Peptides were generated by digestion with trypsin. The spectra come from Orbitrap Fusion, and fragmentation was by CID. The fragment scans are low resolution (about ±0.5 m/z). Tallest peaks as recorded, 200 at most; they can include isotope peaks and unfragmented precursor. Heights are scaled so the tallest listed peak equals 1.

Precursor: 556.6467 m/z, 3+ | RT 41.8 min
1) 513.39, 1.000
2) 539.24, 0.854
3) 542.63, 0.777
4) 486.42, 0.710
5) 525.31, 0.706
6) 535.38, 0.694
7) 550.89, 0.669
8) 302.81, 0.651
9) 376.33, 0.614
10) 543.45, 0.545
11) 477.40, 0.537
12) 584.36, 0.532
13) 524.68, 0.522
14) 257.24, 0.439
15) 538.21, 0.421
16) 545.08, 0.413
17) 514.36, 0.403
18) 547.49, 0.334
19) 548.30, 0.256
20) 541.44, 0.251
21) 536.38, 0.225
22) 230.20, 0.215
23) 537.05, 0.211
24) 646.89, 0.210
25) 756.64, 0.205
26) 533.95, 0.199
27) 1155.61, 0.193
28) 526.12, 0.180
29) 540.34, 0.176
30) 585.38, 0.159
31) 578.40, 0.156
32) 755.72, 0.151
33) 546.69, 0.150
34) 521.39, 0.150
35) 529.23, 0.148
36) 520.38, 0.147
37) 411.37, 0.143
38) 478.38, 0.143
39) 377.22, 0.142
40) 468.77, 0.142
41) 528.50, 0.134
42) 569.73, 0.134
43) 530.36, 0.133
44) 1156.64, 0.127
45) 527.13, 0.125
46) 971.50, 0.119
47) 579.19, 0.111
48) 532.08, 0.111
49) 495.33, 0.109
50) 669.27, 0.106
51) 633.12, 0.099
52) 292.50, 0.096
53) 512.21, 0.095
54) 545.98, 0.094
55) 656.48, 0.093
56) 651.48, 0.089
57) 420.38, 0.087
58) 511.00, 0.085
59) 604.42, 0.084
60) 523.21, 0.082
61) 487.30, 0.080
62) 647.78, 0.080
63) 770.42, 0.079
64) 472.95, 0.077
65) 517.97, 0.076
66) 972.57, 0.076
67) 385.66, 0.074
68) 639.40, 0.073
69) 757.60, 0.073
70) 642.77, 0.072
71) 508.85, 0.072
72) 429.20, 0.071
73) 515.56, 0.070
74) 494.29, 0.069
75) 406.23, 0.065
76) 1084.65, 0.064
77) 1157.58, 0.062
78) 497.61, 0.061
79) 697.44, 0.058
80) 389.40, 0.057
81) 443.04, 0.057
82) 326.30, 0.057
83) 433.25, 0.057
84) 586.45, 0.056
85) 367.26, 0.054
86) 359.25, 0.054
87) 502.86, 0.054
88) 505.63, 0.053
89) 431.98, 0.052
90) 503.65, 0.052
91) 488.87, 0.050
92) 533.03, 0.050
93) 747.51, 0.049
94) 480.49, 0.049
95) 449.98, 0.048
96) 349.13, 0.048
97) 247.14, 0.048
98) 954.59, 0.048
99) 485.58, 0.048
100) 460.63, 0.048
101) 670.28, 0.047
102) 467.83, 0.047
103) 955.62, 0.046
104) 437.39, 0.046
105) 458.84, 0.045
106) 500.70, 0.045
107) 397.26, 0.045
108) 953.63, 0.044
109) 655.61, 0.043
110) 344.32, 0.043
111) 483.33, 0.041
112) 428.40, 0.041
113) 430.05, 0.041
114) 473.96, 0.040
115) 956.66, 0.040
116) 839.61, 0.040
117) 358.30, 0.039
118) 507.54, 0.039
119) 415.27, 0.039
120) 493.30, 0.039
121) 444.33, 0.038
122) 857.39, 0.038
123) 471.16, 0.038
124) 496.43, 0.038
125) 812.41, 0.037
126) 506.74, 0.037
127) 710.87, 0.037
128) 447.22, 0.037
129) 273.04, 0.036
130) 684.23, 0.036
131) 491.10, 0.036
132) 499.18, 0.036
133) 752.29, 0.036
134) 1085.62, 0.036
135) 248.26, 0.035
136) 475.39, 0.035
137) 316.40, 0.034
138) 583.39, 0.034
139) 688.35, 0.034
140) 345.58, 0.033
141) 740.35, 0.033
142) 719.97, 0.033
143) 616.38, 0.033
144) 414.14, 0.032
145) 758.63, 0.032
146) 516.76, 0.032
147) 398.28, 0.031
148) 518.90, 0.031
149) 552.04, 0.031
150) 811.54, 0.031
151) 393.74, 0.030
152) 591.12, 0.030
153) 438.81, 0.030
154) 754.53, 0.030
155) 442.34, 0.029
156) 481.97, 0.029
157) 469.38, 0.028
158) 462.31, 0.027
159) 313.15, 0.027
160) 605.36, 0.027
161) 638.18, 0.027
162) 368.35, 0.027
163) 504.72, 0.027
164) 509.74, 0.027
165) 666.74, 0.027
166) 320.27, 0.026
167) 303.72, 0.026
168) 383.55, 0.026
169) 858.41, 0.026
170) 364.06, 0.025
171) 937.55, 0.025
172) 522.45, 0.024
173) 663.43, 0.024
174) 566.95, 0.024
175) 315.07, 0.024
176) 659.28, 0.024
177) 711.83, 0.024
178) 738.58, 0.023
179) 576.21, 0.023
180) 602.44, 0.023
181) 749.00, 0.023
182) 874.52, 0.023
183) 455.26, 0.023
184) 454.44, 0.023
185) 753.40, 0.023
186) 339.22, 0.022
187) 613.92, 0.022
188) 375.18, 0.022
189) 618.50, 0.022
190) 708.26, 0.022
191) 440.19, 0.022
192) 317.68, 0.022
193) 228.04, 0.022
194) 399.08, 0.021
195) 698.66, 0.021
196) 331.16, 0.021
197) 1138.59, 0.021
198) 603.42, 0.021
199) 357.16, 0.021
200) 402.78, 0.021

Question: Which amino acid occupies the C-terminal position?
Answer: K (lysine).

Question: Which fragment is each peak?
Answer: y_1 +K(tmt) 376.33 | y_2 +H 513.39 | y_2^2 257.24 | y_3 +A 584.36 | y_5 +NL 811.54 | b_1 +(tmt)-H 367.26 | b_3 +SS 541.44 | b_4 +Q 669.27 | b_5 +T 770.42 | b_7 +SN 971.50 | b_7^2 486.42 | b_8 +L 1084.65 | b_8^2 542.63 | b_9 +A 1155.61 | b_9^2 578.40 | b_10^2 +H 646.89 | y_2-H2O 495.33 | b_6-H2O^2 420.38 | b_7-H2O^2 477.40 | b_8-H2O^2 533.95 | y_10^2 or b_4-H2O 651.48 | precursor-H2O^3 550.89 | y_1 iso1 377.22 | y_2-H2O iso1 496.43 | y_2 iso1 514.36 | y_3 iso1 585.38 | b_4 iso1 670.28 | b_7 iso1 972.57 | b_8 iso1 1085.62 | b_9 iso1 1156.64

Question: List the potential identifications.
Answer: (tmt)-HSSQTSNLAHK(tmt) - very strong

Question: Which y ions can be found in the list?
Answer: y1, y2, y3 and y5.

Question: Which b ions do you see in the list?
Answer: b1, b3, b4, b5, b7, b8, b9 and b10.

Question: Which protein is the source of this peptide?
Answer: Cyclin-T1 (CCNT1, O60563), residues 547 to 557.

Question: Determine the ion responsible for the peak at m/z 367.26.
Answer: m/z 367.26, ion b_1, the first residue (H), charge 1+.